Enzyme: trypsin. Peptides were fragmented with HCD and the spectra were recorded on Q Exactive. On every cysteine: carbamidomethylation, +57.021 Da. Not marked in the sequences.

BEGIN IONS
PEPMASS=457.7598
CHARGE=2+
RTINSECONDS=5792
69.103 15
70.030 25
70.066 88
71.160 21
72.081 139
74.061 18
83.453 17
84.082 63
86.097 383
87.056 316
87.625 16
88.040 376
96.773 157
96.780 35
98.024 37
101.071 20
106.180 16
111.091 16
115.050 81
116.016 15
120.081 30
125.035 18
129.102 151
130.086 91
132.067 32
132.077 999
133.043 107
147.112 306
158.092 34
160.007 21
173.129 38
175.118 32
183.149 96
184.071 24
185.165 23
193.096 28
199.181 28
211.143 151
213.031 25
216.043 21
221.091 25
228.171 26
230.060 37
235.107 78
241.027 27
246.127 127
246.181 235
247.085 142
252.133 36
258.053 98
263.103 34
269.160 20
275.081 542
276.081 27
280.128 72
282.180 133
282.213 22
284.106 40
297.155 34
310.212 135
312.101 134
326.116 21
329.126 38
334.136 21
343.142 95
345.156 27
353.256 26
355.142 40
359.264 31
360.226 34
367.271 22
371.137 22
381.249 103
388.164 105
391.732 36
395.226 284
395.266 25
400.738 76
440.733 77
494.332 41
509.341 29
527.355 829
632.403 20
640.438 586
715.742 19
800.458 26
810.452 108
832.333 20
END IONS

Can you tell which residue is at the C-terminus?
K, that is, lysine.

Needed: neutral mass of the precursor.
913.505 Da, calculated as (m/z − 1.00728) × 2.

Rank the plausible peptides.
NCLAPIVK
Estimated confidence: firm

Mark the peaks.
y1+ = 147.112, y2+ = 246.181, y3+ = 359.264, y5+ = 527.355, y6+ = 640.438, y7++ = 400.738, b2+ = 275.081, b3+ = 388.164, y1-H2O+ = 129.102, y1-NH3+ = 130.086, y2-H2O+ = 228.171, b2-NH3+ = 258.053, b3-NH3+ = 371.137, a1+ = 87.056, a2+ = 247.085, internal PI-CO = 183.149, internal PI = 211.143, internal LAP = 282.180, internal PIV = 310.212, internal CLA = 345.156, internal APIV = 381.249, internal LAPI = 395.266, imm(P) = 70.066, imm(V) = 72.081, imm(K-NH3) = 84.082, imm(L/I) = 86.097, imm(C(cam)) = 133.043